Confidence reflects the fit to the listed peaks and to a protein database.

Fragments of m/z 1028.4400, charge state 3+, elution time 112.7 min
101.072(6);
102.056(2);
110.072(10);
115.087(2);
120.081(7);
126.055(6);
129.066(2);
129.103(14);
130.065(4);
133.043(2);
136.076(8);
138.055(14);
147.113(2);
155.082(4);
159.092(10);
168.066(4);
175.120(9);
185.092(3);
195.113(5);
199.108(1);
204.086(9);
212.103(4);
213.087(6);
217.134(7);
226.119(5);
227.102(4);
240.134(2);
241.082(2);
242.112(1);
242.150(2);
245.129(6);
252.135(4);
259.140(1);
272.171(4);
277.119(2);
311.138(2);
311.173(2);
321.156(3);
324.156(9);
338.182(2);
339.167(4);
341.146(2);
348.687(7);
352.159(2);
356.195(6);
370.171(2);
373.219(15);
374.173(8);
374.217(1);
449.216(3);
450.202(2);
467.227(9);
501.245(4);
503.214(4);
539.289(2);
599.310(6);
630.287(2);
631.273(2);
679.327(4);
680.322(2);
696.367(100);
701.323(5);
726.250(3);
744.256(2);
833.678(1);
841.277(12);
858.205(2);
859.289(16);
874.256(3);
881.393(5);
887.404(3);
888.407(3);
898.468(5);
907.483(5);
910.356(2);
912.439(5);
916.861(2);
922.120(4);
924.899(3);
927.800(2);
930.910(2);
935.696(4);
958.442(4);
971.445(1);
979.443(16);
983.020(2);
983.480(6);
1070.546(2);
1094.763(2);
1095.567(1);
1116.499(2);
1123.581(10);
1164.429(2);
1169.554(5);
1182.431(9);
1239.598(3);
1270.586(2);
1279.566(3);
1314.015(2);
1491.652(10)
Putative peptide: ETC(+57.02)SHEDPPEPFEEQTWATDPPEPTR at M+1
Reliability: 90%
Mods: carbamidomethylation on C3 | Molecular formula: C132H188N34O50S | Theoretical neutral mass: 3081.2934 Da | Cleavages seen: 11 of 25 | Organism: Homo sapiens | Observed mass: 3082.298 Da (M+1 peak)
Ions assigned: 696.367 is y6 | 859.289 is b7 | 373.219 is y3 | 841.277 is b7-H2O | 159.092 is imm. W | 110.072 is imm. H | 324.156 is internal PPE | 1182.431 is b10 | 175.120 is y1 | 217.134 is internal PF-CO | 348.687 is y6²⁺ | 120.081 is imm. F | 983.480 is y9 | 599.310 is y5 | 356.195 is y3-NH3 | 245.129 is internal PF | 101.072 is imm. Q | 213.087 is b2-H2O | 195.113 is internal PP | 1169.554 is y10 | 912.439 is y8 | 503.214 is internal EPFE | 227.102 is internal PE | 726.250 is b6-H2O | 744.256 is b6 | 102.056 is a1 | 631.273 is internal PFEEQ | 133.043 is imm. C(cam) | 277.119 is internal FE | 1270.586 is y11 | 1164.429 is b10-H2O | 199.108 is internal PT | 259.140 is y2-NH3

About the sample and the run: Organism of origin: Homo sapiens. Experimental condition: material: peripheral blood mononuclear cells; treatment: inflammatory stimulation; extract: cytoplasmic protein fraction; method: Q Exactive, shotgun LC-MS/MS. The digest was prepared with trypsin. Which fragmentation method? HCD.